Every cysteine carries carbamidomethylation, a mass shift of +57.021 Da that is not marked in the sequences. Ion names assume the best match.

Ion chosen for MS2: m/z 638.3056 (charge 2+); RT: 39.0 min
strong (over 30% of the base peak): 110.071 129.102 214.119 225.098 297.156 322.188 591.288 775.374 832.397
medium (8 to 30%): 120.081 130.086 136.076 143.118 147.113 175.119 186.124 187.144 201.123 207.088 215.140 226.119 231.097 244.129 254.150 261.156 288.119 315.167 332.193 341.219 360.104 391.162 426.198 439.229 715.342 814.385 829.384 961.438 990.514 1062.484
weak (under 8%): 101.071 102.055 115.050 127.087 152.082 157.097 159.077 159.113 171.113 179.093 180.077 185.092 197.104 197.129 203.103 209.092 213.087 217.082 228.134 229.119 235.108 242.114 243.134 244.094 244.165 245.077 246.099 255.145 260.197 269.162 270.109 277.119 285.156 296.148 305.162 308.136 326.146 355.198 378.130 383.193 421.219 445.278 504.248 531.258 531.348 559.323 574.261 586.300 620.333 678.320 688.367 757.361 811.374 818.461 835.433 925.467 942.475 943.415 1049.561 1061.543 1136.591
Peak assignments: 175.119 y1 +R, 322.188 y2 +F, 591.288 y5 +PGD, 678.320 y6 +S, 775.374 y7 +P, 832.397 y8 +G, 961.438 y9 +E, 1062.484 y10 +T, 214.119 b2 +[Carbamyl]-GL, 315.167 b3 +T, 305.162 y2-NH3, 574.261 y5-NH3, 757.361 y7-H2O, 814.385 y8-H2O, 297.156 b3-H2O, 426.198 b4-H2O, 186.124 a2, 157.097 int. PS-CO, 185.092 int. PS, 187.144 int. LT-CO, 197.129 int. LT-H2O, 203.103 int. TE-CO, 213.087 int. TE-H2O, 215.140 int. LT, 231.097 int. TE, 242.114 int. GPS, 270.109 int. PGD, 288.119 int. TEG, 102.055 imm. E, 120.081 imm. F
Leading candidate: [Carbamyl]-GLTEGPSPGDFR (0.99)
Formula: C54H82N16O20 | Calculated monoisotopic mass: 1274.5891 Da | Error: +5.9 ppm | Share of listed intensity explained: 47% | Bonds covered: 8 of 11 | Precursor neutral mass: 1274.597 Da

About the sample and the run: This one is from Homo sapiens. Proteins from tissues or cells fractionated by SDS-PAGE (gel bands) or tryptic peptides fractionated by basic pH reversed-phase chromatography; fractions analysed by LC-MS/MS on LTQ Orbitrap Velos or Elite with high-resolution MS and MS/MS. Sample conditions: clinical group: histologically normal; time: adult; material: lung; extract: basic reversed-phase peptide fractionation; method: basic reversed-phase fractionation, LTQ Orbitrap Velos; fraction: 19. Fragment ions were generated by HCD.